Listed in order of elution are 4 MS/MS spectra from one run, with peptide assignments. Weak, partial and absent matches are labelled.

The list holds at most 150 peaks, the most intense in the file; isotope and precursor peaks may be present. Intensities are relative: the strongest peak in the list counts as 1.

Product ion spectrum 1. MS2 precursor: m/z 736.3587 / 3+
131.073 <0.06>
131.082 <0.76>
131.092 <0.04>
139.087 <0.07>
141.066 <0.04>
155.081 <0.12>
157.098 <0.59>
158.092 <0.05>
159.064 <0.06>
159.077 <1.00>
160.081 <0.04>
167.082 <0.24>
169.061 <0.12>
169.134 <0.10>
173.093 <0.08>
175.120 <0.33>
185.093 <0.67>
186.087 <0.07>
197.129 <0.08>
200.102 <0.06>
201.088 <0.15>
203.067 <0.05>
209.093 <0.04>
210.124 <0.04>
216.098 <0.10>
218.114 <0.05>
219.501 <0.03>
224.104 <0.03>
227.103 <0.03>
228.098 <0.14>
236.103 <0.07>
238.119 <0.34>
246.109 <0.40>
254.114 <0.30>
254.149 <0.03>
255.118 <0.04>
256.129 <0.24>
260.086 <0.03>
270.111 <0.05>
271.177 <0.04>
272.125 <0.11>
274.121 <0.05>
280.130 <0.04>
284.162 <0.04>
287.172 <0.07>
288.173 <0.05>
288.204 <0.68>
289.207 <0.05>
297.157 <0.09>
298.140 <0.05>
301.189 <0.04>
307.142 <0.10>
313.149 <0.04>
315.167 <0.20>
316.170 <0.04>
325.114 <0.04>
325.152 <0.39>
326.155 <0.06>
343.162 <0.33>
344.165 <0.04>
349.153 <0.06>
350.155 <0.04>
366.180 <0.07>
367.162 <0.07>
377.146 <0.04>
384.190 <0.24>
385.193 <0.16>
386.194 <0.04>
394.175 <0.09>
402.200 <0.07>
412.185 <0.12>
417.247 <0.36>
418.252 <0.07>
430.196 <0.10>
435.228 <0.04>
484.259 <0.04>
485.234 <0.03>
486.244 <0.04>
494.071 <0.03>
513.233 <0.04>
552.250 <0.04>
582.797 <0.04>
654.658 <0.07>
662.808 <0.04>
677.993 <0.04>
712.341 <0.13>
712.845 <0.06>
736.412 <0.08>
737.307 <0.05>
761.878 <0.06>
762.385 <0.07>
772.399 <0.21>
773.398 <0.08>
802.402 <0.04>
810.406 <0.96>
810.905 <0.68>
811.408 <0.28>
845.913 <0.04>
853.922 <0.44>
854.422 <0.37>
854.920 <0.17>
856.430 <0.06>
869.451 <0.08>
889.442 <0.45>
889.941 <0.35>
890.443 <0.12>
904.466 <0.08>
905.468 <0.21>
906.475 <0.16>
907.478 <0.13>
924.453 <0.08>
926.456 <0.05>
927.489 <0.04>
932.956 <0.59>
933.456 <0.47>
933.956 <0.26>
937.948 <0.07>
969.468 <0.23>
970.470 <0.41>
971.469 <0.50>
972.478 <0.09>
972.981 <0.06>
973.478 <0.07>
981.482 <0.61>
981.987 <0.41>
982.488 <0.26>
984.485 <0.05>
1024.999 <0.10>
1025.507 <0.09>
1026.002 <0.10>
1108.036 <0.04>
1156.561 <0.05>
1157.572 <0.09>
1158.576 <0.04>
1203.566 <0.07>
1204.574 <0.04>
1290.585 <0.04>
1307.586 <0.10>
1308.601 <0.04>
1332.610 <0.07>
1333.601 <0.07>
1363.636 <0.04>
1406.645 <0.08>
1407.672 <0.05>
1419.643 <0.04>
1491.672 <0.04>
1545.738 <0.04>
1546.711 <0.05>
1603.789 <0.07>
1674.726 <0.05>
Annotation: y1+ +R = 175.12 | y2+ +L = 288.20 | y3+ +E = 417.25 | y9++ = 582.80 | y10++ +C(cam) = 662.81 | y11++ +V = 712.34 | y12++ +V = 761.88 | y13++ +P = 810.41 | y14++ +S = 853.92 | y15++ +A = 889.44 | y16++ +S = 932.96 | y17++ +P = 981.48 | y17+++ = 654.66 | y18++ +S = 1025.00 | b2+ +SA = 159.08 | b3+ +S = 246.11 | b4+ +P = 343.16 | b5+ +S = 430.20 | y1-NH3+ = 158.09 | y2-NH3+ = 271.18 | y7-NH3+ = 856.43 | y8-NH3+ = 984.49 | y10-NH3+ = 1307.59 | y11-NH3+ = 1406.65 | b2-H2O+ = 141.07 | b3-H2O+ = 228.10 | b4-H2O+ = 325.15 | b5-H2O+ = 412.19 | a2+ = 131.08 | a3+ = 218.11 | a4+ = 315.17 | a5+ = 402.20 | internal SP-CO = 157.10 | internal SP-H2O = 167.08 | internal PV-CO = 169.13 | internal SP = 185.09 | internal AN = 186.09 | internal PV = 197.13 | internal QA = 200.10 | internal ASP-H2O = 238.12 | internal SPS-H2O = 254.11 | internal ASP = 256.13 | internal SPS = 272.13 | internal SPV = 284.16 | b2+ M+1 = 160.08 | internal SPS-H2O M+1 = 255.12 | y2+ M+1 = 289.21 | a4+ M+1 = 316.17 | b4-H2O+ M+1 = 326.16 | b4+ M+1 = 344.17 | y3+ M+1 = 418.25 | y11++ M+1 = 712.85 | y12++ M+1 = 762.39 | y13++ M+1 = 810.91 | y13++ M+2 = 811.41 | y14++ M+1 = 854.42 | y14++ M+2 = 854.92 | y15++ M+1 = 889.94 | y15++ M+2 = 890.44 | y16++ M+1 = 933.46 | y16++ M+2 = 933.96 | y17++ M+1 = 981.99 | y17++ M+2 = 982.49 | y18++ M+1 = 1025.51 | y18++ M+2 = 1026.00
Top candidate: SASPSASPVVC(cam)YQANRDELR
Posterior probability: 99%

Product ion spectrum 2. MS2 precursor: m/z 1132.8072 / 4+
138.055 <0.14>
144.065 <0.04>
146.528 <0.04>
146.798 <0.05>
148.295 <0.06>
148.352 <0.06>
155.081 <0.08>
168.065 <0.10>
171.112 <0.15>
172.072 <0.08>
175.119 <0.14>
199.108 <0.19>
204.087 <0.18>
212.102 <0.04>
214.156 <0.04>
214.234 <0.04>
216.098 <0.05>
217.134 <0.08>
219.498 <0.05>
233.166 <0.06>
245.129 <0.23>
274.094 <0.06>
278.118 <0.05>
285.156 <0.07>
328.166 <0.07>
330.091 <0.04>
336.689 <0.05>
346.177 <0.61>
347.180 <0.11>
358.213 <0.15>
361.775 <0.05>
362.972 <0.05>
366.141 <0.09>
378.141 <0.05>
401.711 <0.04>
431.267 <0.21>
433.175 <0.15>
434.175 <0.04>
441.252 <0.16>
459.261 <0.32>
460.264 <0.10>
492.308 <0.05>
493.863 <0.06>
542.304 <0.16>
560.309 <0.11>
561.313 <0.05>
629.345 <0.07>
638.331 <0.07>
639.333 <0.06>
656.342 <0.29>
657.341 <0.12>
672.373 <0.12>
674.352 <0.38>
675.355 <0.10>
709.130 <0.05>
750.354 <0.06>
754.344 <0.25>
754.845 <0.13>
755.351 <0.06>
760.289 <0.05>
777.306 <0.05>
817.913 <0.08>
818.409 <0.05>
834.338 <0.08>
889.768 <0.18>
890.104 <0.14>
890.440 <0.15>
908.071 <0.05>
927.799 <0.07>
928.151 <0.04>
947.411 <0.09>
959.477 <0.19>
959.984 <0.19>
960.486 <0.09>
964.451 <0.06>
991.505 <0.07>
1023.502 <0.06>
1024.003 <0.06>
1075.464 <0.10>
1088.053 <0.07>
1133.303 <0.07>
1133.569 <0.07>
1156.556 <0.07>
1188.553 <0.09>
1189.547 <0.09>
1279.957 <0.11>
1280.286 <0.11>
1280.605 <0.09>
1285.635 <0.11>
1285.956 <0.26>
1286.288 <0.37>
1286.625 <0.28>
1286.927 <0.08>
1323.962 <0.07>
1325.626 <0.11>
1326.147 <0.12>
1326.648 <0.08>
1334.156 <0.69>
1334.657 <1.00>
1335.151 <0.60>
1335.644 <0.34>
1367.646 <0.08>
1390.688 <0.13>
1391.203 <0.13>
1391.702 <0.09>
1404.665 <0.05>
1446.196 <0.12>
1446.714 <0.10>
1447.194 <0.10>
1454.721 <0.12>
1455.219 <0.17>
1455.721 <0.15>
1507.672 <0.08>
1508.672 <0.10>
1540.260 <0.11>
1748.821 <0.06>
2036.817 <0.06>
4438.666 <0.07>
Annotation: y1+ +R = 175.12 | y5+ = 672.37 | y5++ = 336.69 | y16++ = 959.48 | y17++ +Q = 1023.50 | y22++ = 1285.64 | y23++ +P = 1334.16 | y23+++ = 889.77 | y24++ +L = 1390.69 | y25++ +Q = 1454.72 | b2+ +TP = 199.11 | b3+ +F = 346.18 | b4+ +I = 459.26 | b5+ +T = 560.31 | b6+ +N = 674.35 | b14+ = 1507.67 | b16+ +IQ = 1748.82 | b29++ = 1540.26 | y23-NH3++ = 1325.63 | y25-NH3++ = 1446.20 | b3-H2O+ = 328.17 | b4-H2O+ = 441.25 | b5-H2O+ = 542.30 | b6-H2O+ = 656.34 | a2+ = 171.11 | a4+ = 431.27 | internal PG = 155.08 | internal NG = 172.07 | internal NP = 212.10 | internal TN = 216.10 | internal PF-CO = 217.13 | internal PF = 245.13 | internal NGI = 285.16 | internal PFI = 358.21 | internal PGYD = 433.18 | b3+ M+1 = 347.18 | internal PGYD M+1 = 434.18 | b4+ M+1 = 460.26 | b5+ M+1 = 561.31 | b6-H2O+ M+1 = 657.34 | b6+ M+1 = 675.36 | y23+++ M+1 = 890.10 | y23+++ M+2 = 890.44 | y16++ M+1 = 959.98 | y16++ M+2 = 960.49 | y17++ M+1 = 1024.00 | y23++ M+1 = 1334.66 | y23++ M+2 = 1335.15 | y23++ M+3 = 1335.64 | y25++ M+1 = 1455.22 | y25++ M+2 = 1455.72 | b14+ M+1 = 1508.67
Top candidate: TPFITNPGYDTENGIQLPGTTHQQPSVGQQMIFEEHGFRR
Posterior probability: 80%
Not ruled out: PTFITNPGYDTENGIQLPGTTHQQPSVGQQMIFEEHGFRR (10%)
The peaks leave doubt about the order of one residue pair.

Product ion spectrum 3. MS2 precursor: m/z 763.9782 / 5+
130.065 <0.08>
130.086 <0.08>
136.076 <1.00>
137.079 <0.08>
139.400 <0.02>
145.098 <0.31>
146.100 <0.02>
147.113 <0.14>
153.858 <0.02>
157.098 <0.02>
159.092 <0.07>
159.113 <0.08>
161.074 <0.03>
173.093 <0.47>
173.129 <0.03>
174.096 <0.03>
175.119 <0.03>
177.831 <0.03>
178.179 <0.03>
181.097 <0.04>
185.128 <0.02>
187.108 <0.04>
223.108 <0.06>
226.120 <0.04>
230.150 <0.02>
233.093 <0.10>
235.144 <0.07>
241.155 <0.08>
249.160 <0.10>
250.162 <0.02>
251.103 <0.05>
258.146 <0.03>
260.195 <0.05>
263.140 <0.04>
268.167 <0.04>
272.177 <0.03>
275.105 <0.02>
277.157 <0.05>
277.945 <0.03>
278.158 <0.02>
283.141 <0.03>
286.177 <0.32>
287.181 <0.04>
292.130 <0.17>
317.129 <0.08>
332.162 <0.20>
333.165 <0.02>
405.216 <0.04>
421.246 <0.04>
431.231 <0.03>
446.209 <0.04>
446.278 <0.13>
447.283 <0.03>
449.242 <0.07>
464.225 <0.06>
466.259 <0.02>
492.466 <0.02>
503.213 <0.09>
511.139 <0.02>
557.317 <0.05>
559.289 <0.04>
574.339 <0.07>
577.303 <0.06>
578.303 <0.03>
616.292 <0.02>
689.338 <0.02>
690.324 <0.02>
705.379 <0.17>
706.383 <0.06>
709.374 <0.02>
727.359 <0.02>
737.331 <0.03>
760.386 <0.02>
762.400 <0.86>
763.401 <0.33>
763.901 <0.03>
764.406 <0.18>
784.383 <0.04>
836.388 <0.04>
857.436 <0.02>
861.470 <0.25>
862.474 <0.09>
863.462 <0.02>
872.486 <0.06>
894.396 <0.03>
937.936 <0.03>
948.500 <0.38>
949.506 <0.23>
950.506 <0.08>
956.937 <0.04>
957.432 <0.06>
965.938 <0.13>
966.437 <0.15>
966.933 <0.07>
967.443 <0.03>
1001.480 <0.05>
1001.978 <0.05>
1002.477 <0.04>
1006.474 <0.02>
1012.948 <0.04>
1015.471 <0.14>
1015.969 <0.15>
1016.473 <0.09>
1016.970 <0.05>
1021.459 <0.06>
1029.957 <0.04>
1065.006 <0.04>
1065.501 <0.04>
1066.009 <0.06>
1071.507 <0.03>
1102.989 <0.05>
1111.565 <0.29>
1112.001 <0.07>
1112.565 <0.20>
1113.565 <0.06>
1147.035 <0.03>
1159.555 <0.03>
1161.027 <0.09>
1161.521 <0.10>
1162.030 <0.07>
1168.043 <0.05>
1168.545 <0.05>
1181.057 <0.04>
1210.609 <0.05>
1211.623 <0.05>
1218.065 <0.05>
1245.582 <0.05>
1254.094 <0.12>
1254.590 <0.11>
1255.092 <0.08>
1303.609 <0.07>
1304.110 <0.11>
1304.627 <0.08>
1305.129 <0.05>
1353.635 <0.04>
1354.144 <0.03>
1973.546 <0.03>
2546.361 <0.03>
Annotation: y1+ +K = 147.11 | y2+ +L = 260.20 | y3+ +W = 446.28 | y4+ +Q = 574.34 | y5+ +M = 705.38 | y7+ +VG = 861.47 | y7++ = 431.23 | y8+ +S = 948.50 | y9+ +Y = 1111.57 | y18+++ = 689.34 | b2+ +TA = 173.09 | b3+ +I = 286.18 | b4+ +Y = 449.24 | b5+ +Q = 577.30 | b23++ = 1254.09 | b23+++ = 836.39 | b24++ +V = 1303.61 | y1-NH3+ = 130.09 | y4-NH3+ = 557.32 | b3-H2O+ = 268.17 | b5-H2O+ = 559.29 | b18-H2O++ = 1015.47 | b19-H2O++ = 1065.01 | b23-NH3++ = 1245.58 | a2+ = 145.10 | a4+ = 421.25 | internal GV = 157.10 | internal SV-CO = 159.11 | internal AI = 185.13 | internal SV = 187.11 | internal YS-CO = 223.11 | internal QP = 226.12 | internal YS-H2O = 233.09 | internal VY-CO = 235.14 | internal IY-CO = 249.16 | internal YS = 251.10 | internal VY = 263.14 | internal IY = 277.16 | internal YQ = 292.13 | internal GMQ = 317.13 | internal APY = 332.16 | internal IYQ = 405.22 | internal PQTH = 464.23 | Y immonium = 136.08 | W immonium = 159.09 | Y immonium M+1 = 137.08 | a2+ M+1 = 146.10 | b2+ M+1 = 174.10 | internal IY-CO M+1 = 250.16 | internal IY M+1 = 278.16 | b3+ M+1 = 287.18 | internal APY M+1 = 333.17 | y3+ M+1 = 447.28 | b5+ M+1 = 578.30 | y5+ M+1 = 706.38 | y7+ M+1 = 862.47 | y8+ M+1 = 949.51 | y8+ M+2 = 950.51 | b18-H2O++ M+1 = 1015.97 | b18-H2O++ M+2 = 1016.47 | b18-H2O++ M+3 = 1016.97 | b19-H2O++ M+1 = 1065.50 | b19-H2O++ M+2 = 1066.01 | y9+ M+1 = 1112.57 | y9+ M+2 = 1113.57 | b23++ M+1 = 1254.59 | b23++ M+2 = 1255.09 | b24++ M+1 = 1304.11
Top candidate: TAIYQPQTHPQPAPYGHC(cam)VTDSGVVYSVGMQWLK
Posterior probability: 90%

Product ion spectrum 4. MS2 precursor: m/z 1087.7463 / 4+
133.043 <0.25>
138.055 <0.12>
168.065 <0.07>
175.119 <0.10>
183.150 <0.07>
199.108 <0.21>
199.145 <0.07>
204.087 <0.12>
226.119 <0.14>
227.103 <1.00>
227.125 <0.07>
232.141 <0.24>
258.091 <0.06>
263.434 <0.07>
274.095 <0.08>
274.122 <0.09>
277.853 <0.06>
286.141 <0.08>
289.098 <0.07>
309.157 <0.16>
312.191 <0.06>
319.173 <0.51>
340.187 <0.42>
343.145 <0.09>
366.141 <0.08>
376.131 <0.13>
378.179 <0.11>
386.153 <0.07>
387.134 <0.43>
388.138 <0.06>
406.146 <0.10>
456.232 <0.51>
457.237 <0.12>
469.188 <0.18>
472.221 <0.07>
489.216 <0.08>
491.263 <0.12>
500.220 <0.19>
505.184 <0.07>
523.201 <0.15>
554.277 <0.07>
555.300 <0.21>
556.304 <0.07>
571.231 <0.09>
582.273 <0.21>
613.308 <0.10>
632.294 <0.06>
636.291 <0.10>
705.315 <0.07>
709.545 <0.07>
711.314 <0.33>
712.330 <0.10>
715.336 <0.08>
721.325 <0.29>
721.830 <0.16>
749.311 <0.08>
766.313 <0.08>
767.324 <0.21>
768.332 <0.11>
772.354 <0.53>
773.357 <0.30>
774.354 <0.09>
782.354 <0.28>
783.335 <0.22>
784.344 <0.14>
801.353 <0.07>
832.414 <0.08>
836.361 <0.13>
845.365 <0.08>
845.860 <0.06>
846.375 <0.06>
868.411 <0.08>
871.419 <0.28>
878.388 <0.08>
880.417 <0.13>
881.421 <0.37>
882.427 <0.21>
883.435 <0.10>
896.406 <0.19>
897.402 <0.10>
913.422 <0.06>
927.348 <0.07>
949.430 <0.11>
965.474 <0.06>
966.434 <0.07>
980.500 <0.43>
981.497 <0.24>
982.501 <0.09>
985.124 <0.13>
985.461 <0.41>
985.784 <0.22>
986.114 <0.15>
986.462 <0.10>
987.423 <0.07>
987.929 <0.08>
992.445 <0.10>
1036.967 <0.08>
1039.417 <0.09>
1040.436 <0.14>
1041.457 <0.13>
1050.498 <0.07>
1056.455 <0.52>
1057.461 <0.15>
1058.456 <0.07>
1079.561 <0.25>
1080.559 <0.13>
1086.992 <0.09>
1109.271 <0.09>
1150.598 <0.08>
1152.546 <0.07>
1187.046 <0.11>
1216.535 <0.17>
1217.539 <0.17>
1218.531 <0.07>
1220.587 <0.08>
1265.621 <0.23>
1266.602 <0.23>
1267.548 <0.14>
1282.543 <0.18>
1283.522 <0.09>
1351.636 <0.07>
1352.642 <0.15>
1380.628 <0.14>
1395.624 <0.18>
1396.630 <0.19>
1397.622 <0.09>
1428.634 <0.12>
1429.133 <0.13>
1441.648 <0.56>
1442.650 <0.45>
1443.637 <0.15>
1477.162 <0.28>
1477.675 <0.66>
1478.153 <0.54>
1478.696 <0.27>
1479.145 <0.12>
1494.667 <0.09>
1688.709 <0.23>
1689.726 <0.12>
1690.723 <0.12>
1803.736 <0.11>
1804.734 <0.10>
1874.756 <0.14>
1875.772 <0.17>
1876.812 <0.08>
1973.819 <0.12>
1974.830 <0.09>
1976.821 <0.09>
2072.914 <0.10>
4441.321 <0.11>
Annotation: y1+ +R = 175.12 | y2+ +G = 232.14 | y3+ +S = 319.17 | y4+ +H = 456.23 | y5+ +V = 555.30 | y6+ +C(cam) = 715.34 | y7+ +G = 772.35 | y8+ +V = 871.42 | y11+ +C(cam)GQ = 1216.54 | y13+ +PQ = 1441.65 | y13++ = 721.33 | y14++ +C(cam) = 801.35 | y15+ +S = 1688.71 | y16+ +D = 1803.74 | y17+ +A = 1874.76 | y18+ +V = 1973.82 | y18++ = 987.42 | y19+ +V = 2072.91 | y19++ = 1036.97 | y26++ = 1428.63 | y27++ +P = 1477.16 | y27+++ = 985.12 | b4+ = 489.22 | b5+ +F = 636.29 | b7+ +M(ox)L = 896.41 | b10+ +C(cam)PE = 1282.54 | b11+ +L = 1395.62 | y13-H2O++ = 712.33 | y15-NH3++ = 836.36 | b3-H2O+ = 343.15 | b7-H2O+ = 878.39 | b8-NH3+ = 1039.42 | b10-CH4SO+ = 1218.53 | a7+ = 868.41 | internal VAD = 286.14 | internal PPN = 309.16 | internal PEL = 340.19 | internal SC(cam)Q = 376.13 | internal C(cam)PQ = 386.15 | internal C(cam)PE = 387.13 | internal PPNC(cam) = 469.19 | internal LC(cam)PE = 500.22 | internal SC(cam)QF = 523.20 | internal PQC(cam)GQ = 571.23 | internal PPNC(cam)I = 582.27 | internal PPNC(cam)IE = 711.31 | C(cam) immonium = 133.04 | internal C(cam)PE M+1 = 388.14 | y4+ M+1 = 457.24 | y5+ M+1 = 556.30 | y13++ M+1 = 721.83 | y7+ M+1 = 773.36 | y7+ M+2 = 774.35 | b7+ M+1 = 897.40 | y27+++ M+1 = 985.46 | y18++ M+1 = 987.93 | y11+ M+1 = 1217.54 | b11+ M+1 = 1396.63 | b11+ M+2 = 1397.62 | y26++ M+1 = 1429.13 | y13+ M+1 = 1442.65 | y27++ M+1 = 1477.68 | y15+ M+1 = 1689.73 | y15+ M+2 = 1690.72 | y16+ M+1 = 1804.73 | y17+ M+1 = 1875.77 | y18+ M+1 = 1974.83
Top candidate: ISC(cam)QFM(ox)LC(cam)PELPPNC(cam)IEAVVVADSC(cam)PQC(cam)GQVGC(cam)VHSGR
Posterior probability: 90%
Not ruled out: ISC(cam)QFMLC(cam)P(ox)ELPPNC(cam)IEAVVVADSC(cam)PQC(cam)GQVGC(cam)VHSGR (5%)
Localization is not certain.

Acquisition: Species: Mus musculus. The digestion used trypsin. MS/MS on Q Exactive, fragmentation by HCD.